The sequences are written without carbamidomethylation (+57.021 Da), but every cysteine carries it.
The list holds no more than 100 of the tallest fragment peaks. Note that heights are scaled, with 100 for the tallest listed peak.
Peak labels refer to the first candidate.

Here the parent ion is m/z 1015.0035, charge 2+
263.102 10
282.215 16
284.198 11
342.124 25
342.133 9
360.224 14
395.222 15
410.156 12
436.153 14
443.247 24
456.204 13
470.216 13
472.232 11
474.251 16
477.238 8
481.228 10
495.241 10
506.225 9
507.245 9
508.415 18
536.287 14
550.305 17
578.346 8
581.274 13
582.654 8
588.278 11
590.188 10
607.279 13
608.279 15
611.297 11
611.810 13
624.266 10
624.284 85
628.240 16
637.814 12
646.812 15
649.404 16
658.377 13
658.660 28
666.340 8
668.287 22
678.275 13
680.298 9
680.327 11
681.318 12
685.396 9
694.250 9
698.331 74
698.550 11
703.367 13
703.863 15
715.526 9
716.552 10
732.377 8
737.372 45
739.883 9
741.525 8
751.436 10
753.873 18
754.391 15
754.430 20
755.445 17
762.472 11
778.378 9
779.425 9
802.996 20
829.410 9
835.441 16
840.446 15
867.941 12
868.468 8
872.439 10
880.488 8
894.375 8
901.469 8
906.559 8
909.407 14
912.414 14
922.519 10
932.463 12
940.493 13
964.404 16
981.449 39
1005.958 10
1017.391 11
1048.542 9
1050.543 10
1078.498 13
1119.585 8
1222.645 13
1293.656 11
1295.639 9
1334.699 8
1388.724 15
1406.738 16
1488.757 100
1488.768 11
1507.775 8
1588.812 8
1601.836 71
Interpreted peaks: y3 at 410.156, y5 at 624.284, y6 at 737.372, y9 at 1048.542, y10 at 1119.585, b7 at 698.331, b10 at 981.449, b11 at 1078.498, b7-H2O at 680.327, b15-H2O at 1488.757, b16-H2O at 1601.836, internal-ITID at 443.247
Call: TIAPEDAPDAPTIITIDFE, probability 90%
Molecular formula: C91H141N19O33 | Theoretical neutral mass: 2027.9939 Da | Precursor error: -0.7 ppm | Matched intensity: 31% | Bond coverage: 7 of 18 | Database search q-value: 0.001 | Species: Caulobacter vibrioides | Specificity: one end was not made by the enzyme | Order taken from the database: T1-A7, P8-D9, T12-I13, T15-I16, D17-E19

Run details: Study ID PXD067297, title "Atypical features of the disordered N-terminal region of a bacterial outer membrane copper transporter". The sample was taken from Caulobacter vibrioides NA1000. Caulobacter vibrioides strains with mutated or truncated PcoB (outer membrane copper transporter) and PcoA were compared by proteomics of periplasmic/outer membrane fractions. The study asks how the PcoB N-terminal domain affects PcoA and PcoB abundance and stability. The sample: strain: NA1000; medium: PYE. Peptides were generated by digestion with trypsin. The peptides were measured on timsTOF Pro.